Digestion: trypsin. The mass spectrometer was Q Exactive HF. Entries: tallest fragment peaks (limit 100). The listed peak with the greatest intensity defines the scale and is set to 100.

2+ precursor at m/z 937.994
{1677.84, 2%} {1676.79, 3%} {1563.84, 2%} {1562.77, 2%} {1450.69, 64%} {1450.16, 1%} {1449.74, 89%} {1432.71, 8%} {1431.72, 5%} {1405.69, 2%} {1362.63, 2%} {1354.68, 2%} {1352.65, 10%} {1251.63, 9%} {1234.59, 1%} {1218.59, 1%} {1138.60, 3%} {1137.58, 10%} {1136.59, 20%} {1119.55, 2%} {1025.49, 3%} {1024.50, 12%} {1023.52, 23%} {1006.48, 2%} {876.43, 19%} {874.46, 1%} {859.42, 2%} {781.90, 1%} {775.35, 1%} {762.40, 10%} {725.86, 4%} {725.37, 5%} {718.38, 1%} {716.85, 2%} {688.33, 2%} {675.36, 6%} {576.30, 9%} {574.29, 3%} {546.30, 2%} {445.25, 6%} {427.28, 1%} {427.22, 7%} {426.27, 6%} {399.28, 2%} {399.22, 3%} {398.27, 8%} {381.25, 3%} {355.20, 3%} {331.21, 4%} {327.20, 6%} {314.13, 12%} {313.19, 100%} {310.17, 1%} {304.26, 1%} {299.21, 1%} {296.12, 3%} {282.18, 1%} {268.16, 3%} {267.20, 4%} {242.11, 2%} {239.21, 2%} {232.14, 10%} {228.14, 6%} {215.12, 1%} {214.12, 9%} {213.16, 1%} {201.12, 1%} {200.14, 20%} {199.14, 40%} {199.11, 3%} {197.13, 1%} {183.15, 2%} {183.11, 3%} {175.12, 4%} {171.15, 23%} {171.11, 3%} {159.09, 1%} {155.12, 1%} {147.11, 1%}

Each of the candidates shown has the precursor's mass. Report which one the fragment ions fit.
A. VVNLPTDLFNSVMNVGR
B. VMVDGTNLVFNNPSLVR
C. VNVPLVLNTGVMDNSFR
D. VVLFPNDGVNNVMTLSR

Selected: A, VVNLPTDLFNSVMNVGR. Matched b and y ions: 19 for A, 1 for B, 6 for C and 2 for D.

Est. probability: 99%
What each peak is:
171.11 internal-PT-CO
171.15 a2
175.12 y1
199.11 internal-PT
199.14 b2
200.14 internal-NL-CO
214.12 internal-VN
215.12 y2-NH3
228.14 internal-NL
232.14 y2
296.12 internal-PTD-H2O
313.19 b3
314.13 internal-PTD
327.20 internal-VNL
331.21 y3
426.27 b4
427.22 internal-LPTD
445.25 y4
574.29 internal-PTDLF
576.30 y5
675.36 y6
688.33 internal-PTDLFN
716.85 y13-NH3 2+
725.37 y13 2+
762.40 y7
781.90 y14 2+
859.42 y8-NH3
876.43 y8
1006.48 y9-NH3
1023.52 y9
1119.55 y10-NH3
1136.59 y10
1234.59 y11-NH3
1251.63 y11
1352.65 y12
1431.72 y13-H2O
1432.71 y13-NH3
1449.74 y13
1562.77 y14